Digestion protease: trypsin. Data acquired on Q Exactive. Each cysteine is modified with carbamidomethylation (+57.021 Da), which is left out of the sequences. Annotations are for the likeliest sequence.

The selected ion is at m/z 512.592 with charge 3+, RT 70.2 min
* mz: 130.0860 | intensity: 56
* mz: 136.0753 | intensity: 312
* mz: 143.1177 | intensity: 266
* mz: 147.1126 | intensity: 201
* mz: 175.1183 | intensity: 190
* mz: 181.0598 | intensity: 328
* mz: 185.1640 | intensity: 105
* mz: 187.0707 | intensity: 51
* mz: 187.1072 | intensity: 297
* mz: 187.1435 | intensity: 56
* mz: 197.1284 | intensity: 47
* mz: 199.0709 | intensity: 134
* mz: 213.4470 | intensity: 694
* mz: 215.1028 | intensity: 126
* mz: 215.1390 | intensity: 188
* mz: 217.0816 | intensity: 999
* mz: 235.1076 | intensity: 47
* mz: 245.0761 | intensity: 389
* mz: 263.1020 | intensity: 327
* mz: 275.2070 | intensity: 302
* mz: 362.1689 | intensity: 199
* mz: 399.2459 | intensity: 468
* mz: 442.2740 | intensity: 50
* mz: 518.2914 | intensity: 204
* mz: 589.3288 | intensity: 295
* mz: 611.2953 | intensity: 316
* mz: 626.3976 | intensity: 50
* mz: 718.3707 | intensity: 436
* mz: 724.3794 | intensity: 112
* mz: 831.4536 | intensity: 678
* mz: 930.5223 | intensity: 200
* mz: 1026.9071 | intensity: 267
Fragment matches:
| m/z | ion |
|---|---|
| 147.1126 | y1 |
| 275.2070 | y2 |
| 518.2914 | y5 |
| 589.3288 | y6 |
| 718.3707 | y7 |
| 831.4536 | y8 |
| 930.5223 | y9 |
| 245.0761 | b2 |
| 130.0860 | y1-NH3 |
| 187.1072 | y3-NH3++ |
| 217.0816 | a2 |
| 215.1028 | int. DV |
| 235.1076 | int. FD-CO |
| 263.1020 | int. FD |
| 362.1689 | int. FDV |
Proposed peptide: DEFDVVLEAAGDKK
Conf.: 99%
Mods: none; Elemental formula: C67H106N16O25; Calculated monoisotopic mass: 1534.7515 Da; Intensity explained: 57%; Bonds covered: 8 of 13; Neutral mass: 1534.754 Da